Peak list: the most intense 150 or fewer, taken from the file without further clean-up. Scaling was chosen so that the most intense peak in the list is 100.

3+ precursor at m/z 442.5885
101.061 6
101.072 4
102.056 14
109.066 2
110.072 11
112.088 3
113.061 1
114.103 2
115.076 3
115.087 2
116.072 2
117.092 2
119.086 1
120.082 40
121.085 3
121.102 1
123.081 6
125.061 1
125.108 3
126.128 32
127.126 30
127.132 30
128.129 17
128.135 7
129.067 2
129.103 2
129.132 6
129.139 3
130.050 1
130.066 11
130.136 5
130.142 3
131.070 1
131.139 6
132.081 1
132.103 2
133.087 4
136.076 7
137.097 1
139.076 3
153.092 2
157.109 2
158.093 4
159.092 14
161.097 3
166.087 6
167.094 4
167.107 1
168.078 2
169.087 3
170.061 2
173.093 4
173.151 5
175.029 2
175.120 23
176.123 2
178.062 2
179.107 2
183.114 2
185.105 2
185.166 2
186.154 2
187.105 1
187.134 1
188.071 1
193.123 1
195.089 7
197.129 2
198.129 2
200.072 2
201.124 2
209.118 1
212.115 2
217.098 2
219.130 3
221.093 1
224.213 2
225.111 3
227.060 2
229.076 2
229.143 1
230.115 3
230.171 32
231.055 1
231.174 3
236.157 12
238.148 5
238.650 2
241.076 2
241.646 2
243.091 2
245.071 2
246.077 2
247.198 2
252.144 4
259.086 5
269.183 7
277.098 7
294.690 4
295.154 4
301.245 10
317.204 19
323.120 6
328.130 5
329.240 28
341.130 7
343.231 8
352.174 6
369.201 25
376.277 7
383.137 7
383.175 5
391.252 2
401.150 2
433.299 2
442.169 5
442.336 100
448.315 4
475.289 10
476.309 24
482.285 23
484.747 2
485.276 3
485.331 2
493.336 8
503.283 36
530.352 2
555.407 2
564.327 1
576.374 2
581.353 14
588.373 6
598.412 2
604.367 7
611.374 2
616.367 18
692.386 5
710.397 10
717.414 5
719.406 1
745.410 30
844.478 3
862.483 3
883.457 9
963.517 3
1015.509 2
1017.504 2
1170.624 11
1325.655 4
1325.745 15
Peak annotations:
- 175.120: y1+
- 369.201: y3+
- 185.105: y3++
- 482.285: y4+
- 241.646: y4++
- 581.353: y5+
- 710.397: y6+
- 317.204: b1+
- 503.283: b2+
- 616.367: b3+
- 745.410: b4+
- 844.478: b5+
- 157.109: y1-H2O+
- 158.093: y1-NH3+
- 295.154: y2-NH3+
- 352.174: y3-NH3+
- 564.327: y5-NH3+
- 692.386: y6-H2O+
- 485.276: b2-H2O+
- 475.289: a2+
- 588.373: a3+
- 717.414: a4+
- 102.056: immonium E
- 110.072: immonium H
- 112.088: immonium R-NH3
- 159.092: immonium W
- 230.171: whole tag
- 126.128: reporter ion
- 127.126: reporter ion
- 127.132: reporter ion
- 128.129: reporter ion
- 128.135: reporter ion
- 129.132: reporter ion
- 129.139: reporter ion
- 130.136: reporter ion
- 130.142: reporter ion
- 131.139: reporter ion
- 176.123: y1+ isotope
- 231.174: whole tag isotope
Candidate: (+229.16)-SWIEVIGHR, probability 0.99
Modifications: a TMT 6/10/11-plex tag on the N-terminus
Matched intensity: 46%
From protein: Putative transcriptional regulator (Ypuh-like) (scpB, Q0K9B5)
Position in protein: 129-137
Organism: Cupriavidus necator
Order not fixed by the main ion series: G7-H8

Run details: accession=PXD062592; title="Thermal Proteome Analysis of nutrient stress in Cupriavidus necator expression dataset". Derived from Cupriavidus necator H16. Conditions of this sample: strain: H16; material: cells. Digestion: trypsin. Analysis was carried out on Q Exactive. Multiply charged fragments may be listed at their singly charged m/z, since the data were charge-deconvoluted.